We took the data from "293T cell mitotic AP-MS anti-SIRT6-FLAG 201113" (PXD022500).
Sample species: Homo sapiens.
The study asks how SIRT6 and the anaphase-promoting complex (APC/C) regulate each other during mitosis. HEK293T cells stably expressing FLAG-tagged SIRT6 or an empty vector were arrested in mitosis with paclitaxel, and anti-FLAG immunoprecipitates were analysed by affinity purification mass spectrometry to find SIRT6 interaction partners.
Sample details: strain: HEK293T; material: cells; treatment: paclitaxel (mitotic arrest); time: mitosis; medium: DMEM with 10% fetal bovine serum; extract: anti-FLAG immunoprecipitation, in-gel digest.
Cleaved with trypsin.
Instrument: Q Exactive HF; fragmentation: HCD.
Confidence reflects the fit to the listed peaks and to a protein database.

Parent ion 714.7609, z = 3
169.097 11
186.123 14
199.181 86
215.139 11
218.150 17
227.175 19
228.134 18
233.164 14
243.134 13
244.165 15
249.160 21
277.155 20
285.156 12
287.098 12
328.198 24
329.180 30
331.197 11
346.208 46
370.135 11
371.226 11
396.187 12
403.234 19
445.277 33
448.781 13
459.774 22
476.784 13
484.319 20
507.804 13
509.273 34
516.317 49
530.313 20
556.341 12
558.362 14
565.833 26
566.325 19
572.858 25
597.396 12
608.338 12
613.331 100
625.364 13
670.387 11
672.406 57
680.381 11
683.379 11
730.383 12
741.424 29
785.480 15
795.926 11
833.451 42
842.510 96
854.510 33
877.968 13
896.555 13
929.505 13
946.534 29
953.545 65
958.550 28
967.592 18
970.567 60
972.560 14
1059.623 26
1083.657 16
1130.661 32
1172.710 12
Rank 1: LIKEIK[+57.0215]NYIQGINLVQAK - favoured, 70%
Precursor neutral mass: 2141.261 Da
Labelled peaks: 218.150 [y2] | 346.208 [y3] | 445.277 [y4] | 558.362 [y5] | 672.406 [y6] | 785.480 [y7] | 842.510 [y8] | 970.567 [y9] | 1083.657 [y10] | 958.550 [y16++] | 227.175 [b2] | 484.319 [b4] | 597.396 [b5] | 896.555 [b7] | 448.781 [b7++] | 1059.623 [b8] | 530.313 [b8++] | 1172.710 [b9] | 328.198 [y3-H2O] | 329.180 [y3-NH3] | 953.545 [y9-NH3] | 670.387 [b11-H2O++] | 199.181 [a2] | 215.139 [EI-CO internal] | 228.134 [IN internal] | 243.134 [EI internal] | 249.160 [YI-CO internal] | 277.155 [YI internal] | 285.156 [GIN internal] | 371.226 [IKE internal] | 556.341 [KEIK[+57.0215] internal]